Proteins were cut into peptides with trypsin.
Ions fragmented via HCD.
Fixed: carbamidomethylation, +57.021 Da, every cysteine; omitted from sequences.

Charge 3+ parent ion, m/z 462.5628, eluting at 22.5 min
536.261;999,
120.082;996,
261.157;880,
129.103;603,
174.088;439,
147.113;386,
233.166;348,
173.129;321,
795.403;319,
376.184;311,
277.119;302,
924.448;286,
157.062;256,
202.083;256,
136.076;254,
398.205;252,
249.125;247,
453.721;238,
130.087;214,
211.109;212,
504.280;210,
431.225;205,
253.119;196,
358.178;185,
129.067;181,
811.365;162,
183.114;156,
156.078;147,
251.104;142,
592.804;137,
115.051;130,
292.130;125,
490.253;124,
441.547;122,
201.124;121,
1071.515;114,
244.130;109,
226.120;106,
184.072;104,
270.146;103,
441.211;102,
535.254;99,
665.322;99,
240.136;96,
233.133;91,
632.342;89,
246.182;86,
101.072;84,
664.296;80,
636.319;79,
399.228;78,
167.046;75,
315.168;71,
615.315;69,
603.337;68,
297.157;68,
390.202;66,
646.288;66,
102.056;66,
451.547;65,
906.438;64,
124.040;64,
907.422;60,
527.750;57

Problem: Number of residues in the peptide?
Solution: 11 amino acid residues.

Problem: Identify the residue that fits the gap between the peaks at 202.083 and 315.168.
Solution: The step is 113.085; leucine or isoleucine (L/I) has residue mass 113.084 and matches it.

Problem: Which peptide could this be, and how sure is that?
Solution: NSLFEYQKN[Deamidated]NK
Assignment confidence: very likely
Also possible: NSLFEYQKNN[Deamidated]K [long shot]

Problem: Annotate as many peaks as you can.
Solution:
y1 147.113
y2 261.157
y3 376.184
y4 504.280
y5 632.342
y6 795.403
y6^2+ 398.205
y7 924.448
y8 1071.515
y8^2+ 536.261
y9^2+ 592.804
y10^2+ 636.319
b2 202.083
b3 315.168
y1-H2O 129.103
y1-NH3 130.087
y2-NH3 244.130
y5-NH3 615.315
y7-H2O 906.438
y7-NH3 907.422
y7-H2O^2+ 453.721
y8-NH3^2+ 527.750
b2-H2O 184.072
b3-H2O 297.157
a2 174.088
internal SL-CO 173.129
internal SL-H2O 183.114
internal SL 201.124
internal FE-CO 249.125
internal FE 277.119
internal YQ 292.130
internal LFE 390.202
internal YQKN[Deamidated] 535.254
immonium Q 101.072
immonium E 102.056
immonium F 120.082
immonium Y 136.076

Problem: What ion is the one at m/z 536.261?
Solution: You are looking at y8^2+ at m/z 536.261, which corresponds to the last 8 residues (FEYQKNNK), charge 2+.